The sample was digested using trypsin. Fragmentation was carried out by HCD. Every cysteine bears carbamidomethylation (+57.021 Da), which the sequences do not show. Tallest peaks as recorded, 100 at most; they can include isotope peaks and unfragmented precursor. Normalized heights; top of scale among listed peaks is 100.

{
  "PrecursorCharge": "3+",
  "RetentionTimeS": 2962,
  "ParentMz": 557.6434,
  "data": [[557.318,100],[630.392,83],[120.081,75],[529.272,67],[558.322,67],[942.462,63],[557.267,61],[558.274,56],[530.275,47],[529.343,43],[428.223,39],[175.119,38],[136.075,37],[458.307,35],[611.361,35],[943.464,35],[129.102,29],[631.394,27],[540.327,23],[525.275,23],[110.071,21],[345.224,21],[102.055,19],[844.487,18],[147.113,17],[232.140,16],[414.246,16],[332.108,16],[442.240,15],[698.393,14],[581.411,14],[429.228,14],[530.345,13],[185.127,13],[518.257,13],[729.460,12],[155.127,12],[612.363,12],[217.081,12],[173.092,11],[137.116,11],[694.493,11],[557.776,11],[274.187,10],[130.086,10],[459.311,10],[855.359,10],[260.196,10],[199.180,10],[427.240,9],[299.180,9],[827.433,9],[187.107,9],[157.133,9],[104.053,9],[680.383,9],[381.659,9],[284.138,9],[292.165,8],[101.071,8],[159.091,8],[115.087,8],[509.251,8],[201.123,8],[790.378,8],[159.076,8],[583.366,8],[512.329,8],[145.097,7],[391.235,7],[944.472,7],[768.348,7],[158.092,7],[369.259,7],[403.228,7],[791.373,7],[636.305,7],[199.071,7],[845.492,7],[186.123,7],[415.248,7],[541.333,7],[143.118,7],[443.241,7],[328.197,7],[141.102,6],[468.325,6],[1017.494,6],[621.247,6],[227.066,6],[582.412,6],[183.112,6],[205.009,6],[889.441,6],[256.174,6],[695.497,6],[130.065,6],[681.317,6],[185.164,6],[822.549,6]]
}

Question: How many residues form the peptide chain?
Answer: 16 residues.

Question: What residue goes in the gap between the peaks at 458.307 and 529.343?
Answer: For a gap of 71.036, the match is alanine (A), with residue mass 71.037.

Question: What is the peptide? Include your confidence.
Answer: ARQALASEDVTALLGR
Match probability: 0.99

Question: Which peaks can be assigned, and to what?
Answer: 101.07 -> immonium Q | 102.06 -> immonium E | 158.09 -> y1-NH3 | 175.12 -> y1 | 232.14 -> y2 | 328.20 -> y3-NH3 | 332.11 -> int SED | 345.22 -> y3 | 427.24 -> b4 | 458.31 -> y4 | 459.31 -> y4 13C | 512.33 -> a5 | 529.34 -> y5 | 530.35 -> y5 13C | 540.33 -> b5 | 541.33 -> b5 13C | 583.37 -> a6 | 611.36 -> b6 | 612.36 -> b6 13C | 630.39 -> y6 | 631.39 -> y6 13C | 680.38 -> b7-H2O | 698.39 -> b7 | 729.46 -> y7 | 827.43 -> b8 | 844.49 -> y8 | 845.49 -> y8 13C | 942.46 -> b9 | 943.46 -> b9 13C | 944.47 -> b9 13C2

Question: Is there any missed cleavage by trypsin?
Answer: 1 missed: after R2.

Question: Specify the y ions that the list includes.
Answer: y1, y2, y3, y4, y5, y6, y7 and y8.